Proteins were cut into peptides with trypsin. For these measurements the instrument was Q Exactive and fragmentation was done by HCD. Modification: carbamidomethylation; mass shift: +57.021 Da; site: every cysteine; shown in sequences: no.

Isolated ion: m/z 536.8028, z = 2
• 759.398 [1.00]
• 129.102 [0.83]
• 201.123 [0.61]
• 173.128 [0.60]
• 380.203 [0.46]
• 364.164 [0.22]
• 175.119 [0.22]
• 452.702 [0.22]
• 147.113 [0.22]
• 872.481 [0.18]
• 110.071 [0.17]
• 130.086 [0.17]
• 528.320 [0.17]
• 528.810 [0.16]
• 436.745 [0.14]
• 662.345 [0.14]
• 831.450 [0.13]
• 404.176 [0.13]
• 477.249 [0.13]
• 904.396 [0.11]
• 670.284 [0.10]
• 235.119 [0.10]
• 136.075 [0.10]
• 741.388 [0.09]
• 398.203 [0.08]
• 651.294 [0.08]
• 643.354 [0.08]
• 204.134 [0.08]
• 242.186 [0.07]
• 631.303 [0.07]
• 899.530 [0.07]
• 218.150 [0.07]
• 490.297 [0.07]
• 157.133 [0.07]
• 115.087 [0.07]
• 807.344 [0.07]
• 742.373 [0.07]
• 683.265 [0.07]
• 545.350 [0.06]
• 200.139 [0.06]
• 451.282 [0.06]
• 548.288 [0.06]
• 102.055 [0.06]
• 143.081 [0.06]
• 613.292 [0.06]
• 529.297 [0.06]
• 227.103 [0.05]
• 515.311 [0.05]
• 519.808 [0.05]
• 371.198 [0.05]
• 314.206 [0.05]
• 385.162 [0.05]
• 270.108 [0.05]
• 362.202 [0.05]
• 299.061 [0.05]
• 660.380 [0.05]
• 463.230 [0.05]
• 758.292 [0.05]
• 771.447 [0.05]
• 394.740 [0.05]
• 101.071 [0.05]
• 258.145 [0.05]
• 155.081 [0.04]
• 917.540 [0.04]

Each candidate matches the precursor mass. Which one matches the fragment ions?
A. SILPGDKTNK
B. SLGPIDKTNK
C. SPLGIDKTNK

A
Matched ions (b and y): 10 for A, 7 for B and 3 for C.

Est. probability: 99%
What each peak is: [(147.113, "y1"), (362.202, "y3"), (490.297, "y4"), (662.345, "y6"), (759.398, "y7"), (380.203, "y7^2+"), (872.481, "y8"), (436.745, "y8^2+"), (201.123, "b2"), (314.206, "b3"), (129.102, "y1-H2O"), (130.086, "y1-NH3"), (741.388, "y7-H2O"), (742.373, "y7-NH3"), (371.198, "y7-H2O^2+"), (173.128, "a2"), (155.081, "int PG"), (270.108, "int PGD"), (398.203, "int PGDK"), (613.292, "int PGDKTN")]